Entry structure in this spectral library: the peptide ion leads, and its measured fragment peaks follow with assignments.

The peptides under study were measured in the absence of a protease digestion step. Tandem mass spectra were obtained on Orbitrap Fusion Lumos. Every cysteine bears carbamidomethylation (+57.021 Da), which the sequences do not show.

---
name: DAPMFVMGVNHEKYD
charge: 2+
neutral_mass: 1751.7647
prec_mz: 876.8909
mz_values: [129.10, 153.10, 159.08, 201.10, 227.17, 229.10, 263.14, 284.12, 297.11, 376.17, 376.22, 390.16, 415.16, 425.20, 447.24, 475.24, 500.27, 507.24, 534.24, 552.23, 554.24, 562.23, 575.27, 578.28, 597.33, 606.27, 635.80, 658.34, 661.30, 665.34, 668.28, 669.81, 685.79, 691.30, 727.36, 741.20, 767.34, 796.37, 805.34, 810.87, 819.38, 828.40, 858.45, 868.38, 895.44, 904.41, 941.42, 959.44, 961.43, 1042.51, 1058.50, 1069.32, 1075.45, 1092.47, 1142.51, 1173.54, 1191.54, 1205.58, 1338.61, 1433.66, 1469.65, 1478.85, 1566.70, 1752.76]
intensity_values: [38, 38, 46, 89, 52, 161, 31, 213, 38, 145, 90, 44, 100, 44, 62, 70, 34, 271, 37, 45, 30, 155, 32, 34, 35, 47, 85, 40, 70, 39, 54, 38, 36, 54, 62, 32, 44, 97, 113, 53, 46, 44, 73, 40, 41, 43, 53, 51, 384, 78, 60, 39, 42, 519, 38, 35, 430, 68, 432, 222, 185, 41, 999, 361]
annotation: [null, null, "a2", "int. PM-CO", null, "int. PM", null, "b3", "y2", "int. PMF", null, null, "b4", "y3", null, "int. PMFV", null, null, "a5", null, "y4", "b5", null, null, null, "int. PMFVM", null, null, "b6", null, null, "y11 2+", null, "y5", null, null, null, null, "y6", null, "y14 2+", null, null, "prec-NH3 2+", null, "y7", null, null, "y8", null, null, null, "y9-NH3", "y9", null, "y10-H2O", "y10", null, "y11", null, "y12", null, "y13", "prec"]
Confidence in the match: 99%

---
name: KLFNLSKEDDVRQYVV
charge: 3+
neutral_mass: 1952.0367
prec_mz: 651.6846
mz_values: [118.09, 120.08, 129.10, 136.08, 178.15, 197.16, 199.18, 217.15, 240.13, 242.18, 262.12, 265.12, 282.17, 293.11, 319.11, 375.20, 516.31, 517.13, 563.13, 597.65, 603.66, 612.34, 634.86, 646.68, 712.43, 748.36, 763.44, 767.42, 767.91, 773.45, 775.41, 798.40, 804.88, 840.44, 847.92, 854.43, 869.45, 878.47, 888.48, 987.54, 993.50, 1013.17, 1058.58, 1076.48, 1122.54, 1155.64, 1190.60, 1250.64, 1532.82, 1564.79, 1566.79, 1573.82, 1660.93, 1691.87, 1708.89, 1711.86, 1719.86, 1736.89, 1807.96, 1824.94, 1835.96, 1953.03, 1958.32, 1961.28]
intensity_values: [67, 29, 333, 145, 29, 36, 32, 31, 28, 35, 29, 104, 43, 33, 28, 35, 33, 34, 65, 45, 61, 43, 36, 30, 32, 40, 112, 33, 25, 43, 30, 94, 30, 33, 27, 25, 82, 47, 150, 55, 56, 27, 37, 37, 141, 563, 32, 27, 114, 108, 41, 216, 297, 148, 670, 377, 203, 999, 270, 252, 579, 768, 33, 28]
annotation: ["y1", "F immonium", null, "Y immonium", null, null, null, "y2", null, "b2", "int. FN", null, null, null, null, "int. LFN", null, null, null, null, null, null, null, null, null, null, "y6", null, null, null, null, null, null, null, "y14-NH3 2+", null, null, "y7", null, null, "y8", null, null, null, "y9", null, "b10", "y10", null, "y13", null, "b13", null, null, "a14", "y14", "b14-NH3", "b14", "a15", "y15", "b15", "prec", null, null]
Confidence in the match: 99%